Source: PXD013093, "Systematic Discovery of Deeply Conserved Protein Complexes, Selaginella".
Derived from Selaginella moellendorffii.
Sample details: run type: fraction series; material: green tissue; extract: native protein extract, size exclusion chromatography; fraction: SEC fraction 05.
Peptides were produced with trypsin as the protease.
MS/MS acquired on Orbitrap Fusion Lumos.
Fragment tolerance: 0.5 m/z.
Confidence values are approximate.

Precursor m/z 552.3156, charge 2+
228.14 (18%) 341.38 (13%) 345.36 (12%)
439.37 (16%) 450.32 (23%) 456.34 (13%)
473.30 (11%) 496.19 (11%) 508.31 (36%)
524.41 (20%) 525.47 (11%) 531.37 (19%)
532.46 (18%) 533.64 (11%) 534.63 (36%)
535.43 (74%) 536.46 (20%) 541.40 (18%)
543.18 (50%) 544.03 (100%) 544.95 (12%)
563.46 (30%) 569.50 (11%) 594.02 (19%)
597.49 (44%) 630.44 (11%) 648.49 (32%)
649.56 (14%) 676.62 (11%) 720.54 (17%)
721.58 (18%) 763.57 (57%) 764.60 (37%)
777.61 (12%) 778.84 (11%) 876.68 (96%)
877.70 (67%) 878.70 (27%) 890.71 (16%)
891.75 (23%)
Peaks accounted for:
mz,ion
345.36,y3 +VAR
535.43,y4 +W[+3.9949]
648.49,y5 +L
763.57,y6 +D
876.68,y7 +L
496.19,y8 2+ +N
228.14,b2 +LN
341.38,b3 +L
456.34,b4 +D
569.50,b5 +L
543.18,prec-H2O 2+
536.46,y4 isotope
649.56,y5 isotope
877.70,y7 isotope
Best match: LNLDLW[+3.9949]VAR
Estimated probability: 90%
Mods: oxidation to kynurenine on W6; Precursor error: +2.9 ppm; Bond coverage: 6 of 8; Neutral mass: 1102.617 Da; Residues whose order the peaks leave open: V7-R9